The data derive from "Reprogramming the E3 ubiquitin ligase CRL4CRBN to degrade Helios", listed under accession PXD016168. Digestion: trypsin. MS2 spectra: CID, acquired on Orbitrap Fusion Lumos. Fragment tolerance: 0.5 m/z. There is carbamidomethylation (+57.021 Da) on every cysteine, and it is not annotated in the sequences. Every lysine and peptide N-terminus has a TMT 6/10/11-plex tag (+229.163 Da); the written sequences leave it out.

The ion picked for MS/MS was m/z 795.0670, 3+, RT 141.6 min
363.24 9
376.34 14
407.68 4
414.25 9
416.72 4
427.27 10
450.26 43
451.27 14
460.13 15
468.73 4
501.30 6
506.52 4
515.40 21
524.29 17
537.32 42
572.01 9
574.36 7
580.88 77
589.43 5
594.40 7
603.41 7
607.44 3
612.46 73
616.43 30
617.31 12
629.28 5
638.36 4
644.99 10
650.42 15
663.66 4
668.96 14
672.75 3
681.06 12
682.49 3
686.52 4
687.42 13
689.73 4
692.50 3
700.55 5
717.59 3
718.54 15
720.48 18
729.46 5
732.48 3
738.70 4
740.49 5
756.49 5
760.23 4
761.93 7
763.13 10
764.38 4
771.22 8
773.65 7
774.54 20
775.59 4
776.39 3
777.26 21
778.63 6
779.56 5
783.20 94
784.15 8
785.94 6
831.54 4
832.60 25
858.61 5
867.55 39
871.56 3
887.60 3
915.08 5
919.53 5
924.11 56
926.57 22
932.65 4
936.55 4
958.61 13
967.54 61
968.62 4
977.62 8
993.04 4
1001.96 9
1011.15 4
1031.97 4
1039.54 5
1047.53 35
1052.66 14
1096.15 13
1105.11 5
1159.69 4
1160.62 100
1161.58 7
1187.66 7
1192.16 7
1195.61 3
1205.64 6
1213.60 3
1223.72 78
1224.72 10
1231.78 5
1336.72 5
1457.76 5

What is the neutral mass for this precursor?
Taking the proton mass 1.00728 off the m/z and then multiplying by 3 gives 2382.179 Da.

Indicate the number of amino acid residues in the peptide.
19 residues long.

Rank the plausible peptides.
EEETNSQLPSLEFLSSTSR
Confidence: near certain, 99%
Not ruled out: nothing close

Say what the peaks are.
b_8: 1160.62
y_11: 1223.72
b_8++: 580.88
y_11++: 612.46
b_15++: 967.54
b_14++: 924.11
y_4: 450.26
y_5: 537.32
b_13++: 867.55
b_7: 1047.53
b_5: 832.60
y_8: 926.57
b_11-H2O++: 720.48
b_7++: 524.29
b_4: 718.54
y_6: 650.42
y_12++: 668.96
b_17-H2O++: 1052.66
y_4 iso1: 451.27
b_15-H2O++: 958.61
b_18-H2O++: 1096.15
y_11 iso1: 1224.72
y_3: 363.24
b_8 iso1: 1161.58
y_11-H2O: 1205.64
y_9: 1039.54
a_3: 589.43
b_11++: 729.46
b_6: 919.53
b_11: 1457.76
b_18++: 1105.11
y_12: 1336.72
b_16++: 1011.15

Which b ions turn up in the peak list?
b4, b5, b6, b7, b8, b11, b13, b14, b15, b16 and b18.

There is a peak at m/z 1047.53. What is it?
The annotation at m/z 1047.53 is b_7, which stands for the first 7 residues (EEETNSQ), charge 1+.

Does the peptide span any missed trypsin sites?
None were missed.

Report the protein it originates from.
Zinc finger and BTB domain-containing protein 3 (ZBTB3, Q9H5J0), residues 183 to 201.